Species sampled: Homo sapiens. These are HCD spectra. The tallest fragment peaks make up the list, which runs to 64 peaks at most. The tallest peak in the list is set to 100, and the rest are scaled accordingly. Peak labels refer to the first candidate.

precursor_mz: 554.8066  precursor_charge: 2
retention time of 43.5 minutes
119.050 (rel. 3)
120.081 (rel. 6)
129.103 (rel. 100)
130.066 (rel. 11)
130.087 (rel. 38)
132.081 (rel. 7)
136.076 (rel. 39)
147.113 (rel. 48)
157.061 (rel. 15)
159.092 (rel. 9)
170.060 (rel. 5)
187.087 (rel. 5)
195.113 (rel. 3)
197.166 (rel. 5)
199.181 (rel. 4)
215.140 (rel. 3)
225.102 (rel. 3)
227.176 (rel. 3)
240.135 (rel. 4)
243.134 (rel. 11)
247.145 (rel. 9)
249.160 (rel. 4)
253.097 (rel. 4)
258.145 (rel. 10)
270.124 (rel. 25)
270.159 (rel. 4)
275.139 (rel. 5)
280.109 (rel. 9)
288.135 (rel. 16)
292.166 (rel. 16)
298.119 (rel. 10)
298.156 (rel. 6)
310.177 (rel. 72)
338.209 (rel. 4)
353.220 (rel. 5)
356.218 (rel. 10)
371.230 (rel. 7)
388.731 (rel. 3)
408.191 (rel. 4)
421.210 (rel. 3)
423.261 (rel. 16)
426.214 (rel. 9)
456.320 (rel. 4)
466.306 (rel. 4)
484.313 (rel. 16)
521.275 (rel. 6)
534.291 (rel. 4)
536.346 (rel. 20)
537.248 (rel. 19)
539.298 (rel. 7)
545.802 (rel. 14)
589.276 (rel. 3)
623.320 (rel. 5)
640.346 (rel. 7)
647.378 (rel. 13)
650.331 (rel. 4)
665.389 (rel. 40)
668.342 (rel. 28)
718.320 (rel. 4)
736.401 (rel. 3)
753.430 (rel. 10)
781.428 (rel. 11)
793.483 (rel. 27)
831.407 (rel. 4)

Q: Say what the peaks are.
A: 147.113: y1 +K, 310.177: y2 +Y, 423.261: y3 +I, 536.346: y4 +L, 665.389: y5 +E, 793.483: y6 +K, 129.103: y1-H2O, 130.087: y1-NH3, 292.166: y2-H2O, 647.378: y5-H2O, 388.731: y6-NH3++, 298.119: b2-H2O, 426.214: b3-H2O, 668.342: b5-H2O, 781.428: b6-H2O, 288.135: a2, 545.802: prec-H2O++, 199.181: LI-CO internal, 215.140: EL-CO internal, 227.176: LI internal, 240.135: KE-H2O internal, 243.134: EL internal, 258.145: KE internal, 338.209: ELI-H2O internal, 353.220: KEL-H2O internal, 356.218: ELI internal, 371.230: KEL internal, 484.313: KELI internal, 136.076: Y immonium, 159.092: W immonium

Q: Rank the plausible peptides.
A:
* EWKELIYK	0.99

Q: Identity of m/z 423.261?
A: The peak at m/z 423.261 is y3: the last 3 residues (IYK), charge 1+.

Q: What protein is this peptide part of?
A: Mitogen-activated protein kinase 8 (MAPK8, P45983), residues 351 to 358; the same sequence is also encoded elsewhere (other genes: 2).

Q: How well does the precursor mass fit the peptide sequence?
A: Error +2.0 ppm vs. calculated m/z 554.8055.

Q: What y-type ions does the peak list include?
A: y1, y2, y3, y4, y5 and y6.